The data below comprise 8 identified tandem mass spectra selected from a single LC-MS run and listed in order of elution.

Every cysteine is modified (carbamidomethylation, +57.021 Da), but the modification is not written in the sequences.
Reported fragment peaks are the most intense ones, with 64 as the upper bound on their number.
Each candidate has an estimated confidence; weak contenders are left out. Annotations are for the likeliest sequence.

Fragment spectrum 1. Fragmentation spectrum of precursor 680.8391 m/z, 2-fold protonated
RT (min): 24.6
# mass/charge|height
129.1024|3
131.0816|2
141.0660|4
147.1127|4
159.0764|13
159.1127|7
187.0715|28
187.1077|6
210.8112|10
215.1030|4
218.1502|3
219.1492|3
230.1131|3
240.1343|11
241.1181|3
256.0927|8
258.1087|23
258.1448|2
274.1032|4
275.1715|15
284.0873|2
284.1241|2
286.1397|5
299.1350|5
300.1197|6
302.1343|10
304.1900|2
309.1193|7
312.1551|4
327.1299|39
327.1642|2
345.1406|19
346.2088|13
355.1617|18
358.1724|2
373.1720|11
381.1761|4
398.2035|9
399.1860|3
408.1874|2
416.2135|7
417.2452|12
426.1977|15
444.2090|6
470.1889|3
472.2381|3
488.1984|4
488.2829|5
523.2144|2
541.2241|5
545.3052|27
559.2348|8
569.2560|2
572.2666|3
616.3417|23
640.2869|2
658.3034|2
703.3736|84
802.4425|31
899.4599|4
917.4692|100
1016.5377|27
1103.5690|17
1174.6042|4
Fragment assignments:
y1	147.1127
y2	218.1502
y3	275.1715
y4	346.2088
y5	417.2452
y6	488.2829
y7	545.3052
y8	616.3417
y9	703.3736
y10	802.4425
y11	917.4692
y12	1016.5377
y13	1103.5690
y14	1174.6042
b2	187.0715
b3	258.1087
b4	345.1406
b5	444.2090
b6	559.2348
b7	658.3034
y1-H2O	129.1024
y3-NH3	258.1448
y11-H2O	899.4599
b4-H2O	327.1299
b5-H2O	426.1977
b6-H2O	541.2241
a2	159.0764
a3	230.1131
a5	416.2135
SV-CO internal	159.1127
SV internal	187.1077
VD internal	215.1030
DAS-H2O internal	256.0927
DAS internal	274.1032
SVD-H2O internal	284.1241
SVD internal	302.1343
DASV internal	373.1720
Potential peptides:
#1 ADASVDVSAGAAAGAK 99%
Explained intensity: 83%
Bond coverage: 14 of 15
Stretches of unproven order: A1-D2

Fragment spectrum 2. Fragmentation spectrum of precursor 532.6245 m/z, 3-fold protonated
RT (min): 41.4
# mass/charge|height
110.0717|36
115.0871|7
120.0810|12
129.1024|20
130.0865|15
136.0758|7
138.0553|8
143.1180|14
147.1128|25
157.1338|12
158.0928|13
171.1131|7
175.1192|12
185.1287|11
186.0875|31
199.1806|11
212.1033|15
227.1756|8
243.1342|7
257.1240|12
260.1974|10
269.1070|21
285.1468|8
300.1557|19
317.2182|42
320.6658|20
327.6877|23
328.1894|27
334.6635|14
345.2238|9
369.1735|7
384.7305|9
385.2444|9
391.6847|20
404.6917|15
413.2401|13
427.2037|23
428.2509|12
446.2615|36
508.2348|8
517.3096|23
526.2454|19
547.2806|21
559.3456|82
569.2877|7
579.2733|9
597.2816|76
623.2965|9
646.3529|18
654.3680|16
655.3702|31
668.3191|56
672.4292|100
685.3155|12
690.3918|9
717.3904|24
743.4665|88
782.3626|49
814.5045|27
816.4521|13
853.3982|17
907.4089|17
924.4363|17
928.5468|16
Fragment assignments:
y1	147.1128
y2	260.1974
y3	317.2182
y4	446.2615
y5	559.3456
y6	672.4292
y7	743.4665
y8	814.5045
y9	928.5468
b2	269.1070
b5	526.2454
b6	597.2816
b7	668.3191
b7^2+	334.6635
b8	782.3626
b8^2+	391.6847
b9	853.3982
b9^2+	427.2037
b10	924.4363
y1-H2O	129.1024
y1-NH3	130.0865
y4-H2O	428.2509
b5-H2O	508.2348
b6-H2O	579.2733
b10-NH3	907.4089
a6	569.2877
GI-CO internal	143.1180
LA-CO internal	157.1338
AN-CO internal	158.0928
GI internal	171.1131
LA internal	185.1287
AN internal	186.0875
LL-CO internal	199.1806
LL internal	227.1756
LE internal	243.1342
AAN internal	257.1240
LEG internal	300.1557
LLEG internal	413.2401
imm H	110.0717
Potential peptides:
#1 MHGSLAANAALLEGIK 99%
Explained intensity: 74%
Bond coverage: 12 of 15
Stretches of unproven order: M1-H2, G3-L5

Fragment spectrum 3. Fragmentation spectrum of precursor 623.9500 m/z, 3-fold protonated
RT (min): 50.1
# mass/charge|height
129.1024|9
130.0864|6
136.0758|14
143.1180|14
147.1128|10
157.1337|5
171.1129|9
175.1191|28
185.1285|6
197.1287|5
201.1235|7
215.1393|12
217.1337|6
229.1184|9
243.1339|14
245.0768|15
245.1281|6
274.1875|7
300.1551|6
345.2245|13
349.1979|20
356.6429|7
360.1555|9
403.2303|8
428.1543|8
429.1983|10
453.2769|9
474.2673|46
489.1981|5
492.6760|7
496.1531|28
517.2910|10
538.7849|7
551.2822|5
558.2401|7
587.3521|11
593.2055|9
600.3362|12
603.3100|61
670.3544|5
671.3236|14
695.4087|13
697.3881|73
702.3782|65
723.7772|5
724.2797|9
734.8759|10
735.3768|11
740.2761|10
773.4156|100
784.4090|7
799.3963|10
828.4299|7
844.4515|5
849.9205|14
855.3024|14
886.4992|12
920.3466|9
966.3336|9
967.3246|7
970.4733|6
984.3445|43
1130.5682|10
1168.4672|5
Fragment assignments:
y1	175.1191
y2	274.1875
y3	345.2245
y4	474.2673
y5	603.3100
y6	702.3782
y7	773.4156
y8	886.4992
y10	1130.5682
b4	496.1531
b5	593.2055
b6	740.2761
b7	855.3024
b8	984.3445
b10	1168.4672
b8-CH4SO	920.3466
b8-H2O	966.3336
b8-NH3	967.3246
AV-CO internal	143.1180
IA-CO internal	157.1337
AV internal	171.1129
IA internal	185.1285
VE-CO internal	201.1235
EI-CO internal	215.1393
PF-CO internal	217.1337
VE internal	229.1184
EI internal	243.1339
DE internal	245.0768
PF internal	245.1281
AVE internal	300.1551
PFD internal	360.1555
DEIA internal	429.1983
PFDE internal	489.1981
Potential peptides:
#1 M[+15.9949]SM[+15.9949]NPFDEIAVEEAVR 99%
Explained intensity: 64%
Bond coverage: 12 of 15
Stretches of unproven order: M1-N4

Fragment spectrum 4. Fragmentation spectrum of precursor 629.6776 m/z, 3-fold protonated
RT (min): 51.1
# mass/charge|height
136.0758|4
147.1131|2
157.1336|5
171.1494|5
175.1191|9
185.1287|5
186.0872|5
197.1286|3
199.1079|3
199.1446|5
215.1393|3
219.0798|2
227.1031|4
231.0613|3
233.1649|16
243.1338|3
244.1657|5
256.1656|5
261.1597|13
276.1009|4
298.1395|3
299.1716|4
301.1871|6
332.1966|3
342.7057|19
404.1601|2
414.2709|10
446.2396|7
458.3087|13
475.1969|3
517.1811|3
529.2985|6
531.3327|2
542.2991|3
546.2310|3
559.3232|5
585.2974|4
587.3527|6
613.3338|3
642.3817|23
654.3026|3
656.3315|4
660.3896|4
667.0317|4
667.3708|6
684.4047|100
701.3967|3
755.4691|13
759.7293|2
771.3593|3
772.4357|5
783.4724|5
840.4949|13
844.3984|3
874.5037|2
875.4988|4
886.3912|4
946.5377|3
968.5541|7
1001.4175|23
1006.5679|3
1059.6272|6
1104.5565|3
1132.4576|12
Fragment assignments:
y1	175.1191
y4	458.3087
y5	587.3527
y6	684.4047
y6^2+	342.7057
y7	783.4724
y8	840.4949
y9	968.5541
b2	261.1597
b3	332.1966
b4	446.2396
b5	559.3232
b7	701.3967
b8	772.4357
b11	1104.5565
y6-NH3	667.3708
y11-NH3^2+	585.2974
b5-NH3	542.2991
b6-NH3	613.3338
a2	233.1649
a5	531.3327
IA-CO internal	157.1336
IA internal	185.1287
AN internal	186.0872
VP internal	197.1286
PE-CO internal	199.1079
AM[+15.9949] internal	219.0798
PE internal	227.1031
IAA internal	256.1656
M[+15.9949]Q internal	276.1009
PEA internal	298.1395
ANI internal	299.1716
AM[+15.9949]QG internal	404.1601
Potential peptides:
#1 LFANIAAAM[+15.9949]QGVPEAIVR 99%
Explained intensity: 62%
Bond coverage: 13 of 17
Stretches of unproven order: L1-F2, A15-V17
Likely interfering peptide: DVRDVADDDMILDIGPK (3+), giving y1 147.1131, y2 244.1657, y3 301.1871, y4 414.2709, y5 529.2985, y6 642.3817, y7 755.4691, b7 771.3593, b8 886.3912, b9 1001.4175, b10 1132.4576

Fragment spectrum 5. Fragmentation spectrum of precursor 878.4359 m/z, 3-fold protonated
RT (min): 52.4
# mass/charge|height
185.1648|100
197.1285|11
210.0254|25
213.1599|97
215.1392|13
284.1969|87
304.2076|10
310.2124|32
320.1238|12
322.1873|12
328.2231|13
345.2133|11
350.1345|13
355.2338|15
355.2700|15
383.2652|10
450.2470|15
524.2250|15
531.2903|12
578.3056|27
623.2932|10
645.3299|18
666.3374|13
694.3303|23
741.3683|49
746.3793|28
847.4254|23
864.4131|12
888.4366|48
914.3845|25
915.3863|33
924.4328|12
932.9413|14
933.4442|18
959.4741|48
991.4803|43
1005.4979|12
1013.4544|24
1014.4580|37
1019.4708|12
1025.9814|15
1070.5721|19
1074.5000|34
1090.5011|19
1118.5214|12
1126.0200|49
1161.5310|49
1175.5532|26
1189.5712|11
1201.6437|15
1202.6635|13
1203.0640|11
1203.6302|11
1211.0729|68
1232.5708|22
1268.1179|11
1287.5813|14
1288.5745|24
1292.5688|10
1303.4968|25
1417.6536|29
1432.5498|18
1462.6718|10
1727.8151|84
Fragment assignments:
y2	322.1873
y3	450.2470
y4	578.3056
y5	741.3683
y6	888.4366
y7	959.4741
y8	1074.5000
y9	1161.5310
y10	1232.5708
y13	1417.6536
y16	1727.8151
y16^2+	864.4131
y17^2+	932.9413
y18^2+	1025.9814
y19^2+	1090.5011
y20^2+	1126.0200
y21^2+	1175.5532
y22^2+	1211.0729
b2	213.1599
b3	284.1969
b4	383.2652
y17-NH3^2+	924.4328
a2	185.1648
a4	355.2700
LAVA internal	355.2338
AEWH internal	524.2250
y17^2+ isotope	933.4442
Potential peptides:
#1 VLAVAEWHPNVGGAASDAFYQQFR 99%
Explained intensity: 60%
Bond coverage: 17 of 23
Stretches of unproven order: V1-L2, P9-V11, G12-A14, F23-R24

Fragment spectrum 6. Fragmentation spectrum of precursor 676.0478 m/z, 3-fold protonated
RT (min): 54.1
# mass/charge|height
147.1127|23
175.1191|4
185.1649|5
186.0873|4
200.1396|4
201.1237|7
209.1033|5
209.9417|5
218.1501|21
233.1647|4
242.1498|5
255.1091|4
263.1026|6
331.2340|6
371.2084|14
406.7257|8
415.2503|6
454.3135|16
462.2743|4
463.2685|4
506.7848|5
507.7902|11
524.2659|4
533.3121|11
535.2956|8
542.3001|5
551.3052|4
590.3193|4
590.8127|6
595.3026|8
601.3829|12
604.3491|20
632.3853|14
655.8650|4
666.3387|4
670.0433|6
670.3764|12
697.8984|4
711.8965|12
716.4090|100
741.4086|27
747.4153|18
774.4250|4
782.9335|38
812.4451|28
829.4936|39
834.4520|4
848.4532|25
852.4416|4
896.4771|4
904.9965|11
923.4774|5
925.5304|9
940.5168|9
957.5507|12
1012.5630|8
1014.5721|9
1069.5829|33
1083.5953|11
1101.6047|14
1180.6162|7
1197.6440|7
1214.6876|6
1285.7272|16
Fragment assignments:
y1	147.1127
y2	218.1501
y3	331.2340
y4	462.2743
y5	533.3121
y6	604.3491
y7	741.4086
y7^2+	371.2084
y8	812.4451
y8^2+	406.7257
y9	925.5304
y9^2+	463.2685
y10	1012.5630
y10^2+	506.7848
y11	1069.5829
y11^2+	535.2956
y12	1197.6440
y13^2+	655.8650
b4	454.3135
b5	601.3829
b6	716.4090
b7	829.4936
b7^2+	415.2503
b8	957.5507
b9	1014.5721
b9^2+	507.7902
b10	1101.6047
b10^2+	551.3052
b11	1214.6876
b12	1285.7272
b13^2+	711.8965
b14^2+	747.4153
b15^2+	782.9335
b16^2+	848.4532
b17^2+	904.9965
b18^2+	940.5168
y2-H2O	200.1396
y2-NH3	201.1237
y12-NH3	1180.6162
y12-H2O^2+	590.3193
y12-NH3^2+	590.8127
y16-H2O^2+	834.4520
b10-H2O	1083.5953
b10-H2O^2+	542.3001
b15-NH3^2+	774.4250
b17-NH3^2+	896.4771
precursor-H2O^3+	670.0433
precursor-NH3^3+	670.3764
QG internal	186.0873
AH internal	209.1033
IQ internal	242.1498
FD internal	263.1026
Potential peptides:
#1 RLALFDIQGSLAHAAMLAK 99%
Explained intensity: 91%
Bond coverage: 15 of 18
Stretches of unproven order: R1-L4

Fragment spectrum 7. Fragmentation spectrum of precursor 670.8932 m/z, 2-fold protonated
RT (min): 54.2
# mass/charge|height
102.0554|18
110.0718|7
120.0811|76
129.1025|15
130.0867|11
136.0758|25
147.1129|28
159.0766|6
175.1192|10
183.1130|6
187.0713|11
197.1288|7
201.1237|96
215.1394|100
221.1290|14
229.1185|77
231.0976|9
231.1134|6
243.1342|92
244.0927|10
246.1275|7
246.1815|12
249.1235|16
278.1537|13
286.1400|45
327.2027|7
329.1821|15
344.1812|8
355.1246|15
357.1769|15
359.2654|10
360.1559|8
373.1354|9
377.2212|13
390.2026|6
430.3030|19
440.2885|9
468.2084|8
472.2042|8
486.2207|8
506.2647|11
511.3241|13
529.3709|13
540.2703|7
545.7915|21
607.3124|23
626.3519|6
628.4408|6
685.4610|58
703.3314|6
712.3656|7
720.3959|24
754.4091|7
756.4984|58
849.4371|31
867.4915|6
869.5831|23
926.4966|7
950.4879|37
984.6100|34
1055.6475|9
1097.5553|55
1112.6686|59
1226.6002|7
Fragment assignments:
y1	147.1129
y2	246.1815
y3	359.2654
y4	430.3030
y5	529.3709
y6	628.4408
y7	685.4610
y8	756.4984
y9	869.5831
y10	984.6100
y11	1055.6475
y12	1112.6686
b2	229.1185
b3	286.1400
b4	357.1769
b5	472.2042
y1-H2O	129.1025
y1-NH3	130.0867
a2	201.1237
a4	329.1821
EG-CO internal	159.0766
EG internal	187.0713
GAD internal	244.0927
AGVV internal	327.2027
EGAD internal	373.1354
imm E	102.0554
Potential peptides:
#1 VEGADLAGVVALVK 99%
Explained intensity: 48%
Bond coverage: 12 of 13
Stretches of unproven order: V1-E2
Likely interfering peptide: LEFTELTEVMK (2+), giving b2 243.1342, y2 278.1537, y3 377.2212, b3 390.2026, y4 506.2647, y5 607.3124, y6 720.3959, y7 849.4371, y8 950.4879, y9 1097.5553, y10 1226.6002

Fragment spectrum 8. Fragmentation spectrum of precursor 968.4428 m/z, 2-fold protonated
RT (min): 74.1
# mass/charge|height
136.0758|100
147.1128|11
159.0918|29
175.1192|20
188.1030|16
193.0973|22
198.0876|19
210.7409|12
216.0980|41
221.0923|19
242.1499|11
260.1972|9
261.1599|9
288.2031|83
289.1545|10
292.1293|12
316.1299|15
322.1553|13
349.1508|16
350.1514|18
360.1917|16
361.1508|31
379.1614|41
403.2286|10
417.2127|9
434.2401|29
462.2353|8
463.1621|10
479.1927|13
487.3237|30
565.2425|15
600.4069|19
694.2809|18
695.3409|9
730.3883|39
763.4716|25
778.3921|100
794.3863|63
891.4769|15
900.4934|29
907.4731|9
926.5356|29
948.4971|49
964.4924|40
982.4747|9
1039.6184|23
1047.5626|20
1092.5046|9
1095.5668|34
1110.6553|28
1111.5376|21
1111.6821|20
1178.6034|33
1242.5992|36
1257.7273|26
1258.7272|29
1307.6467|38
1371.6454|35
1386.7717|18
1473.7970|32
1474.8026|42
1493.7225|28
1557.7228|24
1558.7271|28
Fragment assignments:
y1	175.1192
y2	288.2031
y3	403.2286
y6	778.3921
y7	891.4769
y8	948.4971
y9	1095.5668
y10	1242.5992
y11	1371.6454
y12	1557.7228
b2	216.0980
b3	379.1614
b4	565.2425
b5	694.2809
y10-CH4SO	1178.6034
y11-CH4SO	1307.6467
y12-CH4SO	1493.7225
b2-H2O	198.0876
b3-H2O	361.1508
a2	188.1030
WE internal	316.1299
YW-CO internal	322.1553
YW internal	350.1514
WEM[+15.9949] internal	463.1621
YWE internal	479.1927
imm Y	136.0758
imm W	159.0918
y12 isotope	1558.7271
Potential peptides:
#1 NTYWEM[+15.9949]FGLPMFDLR 98%
Explained intensity: 54%
Bond coverage: 11 of 14
Stretches of unproven order: N1-T2, P10-F12

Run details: Organism of origin: Cupriavidus necator H16. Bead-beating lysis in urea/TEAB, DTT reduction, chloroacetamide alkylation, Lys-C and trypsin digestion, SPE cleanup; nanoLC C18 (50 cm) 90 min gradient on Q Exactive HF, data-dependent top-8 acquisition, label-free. Sample details: strain: H16 (DSM 428); genome: GCA_000009285.2; material: whole cells; setting: chemostat steady state; medium: minimal medium, ammonium limitation (fructose carbon source); dilution rate: 0.25 per hour. The protein sample was treated with trypsin for digestion. Run on Q Exactive HF, fragmented with HCD.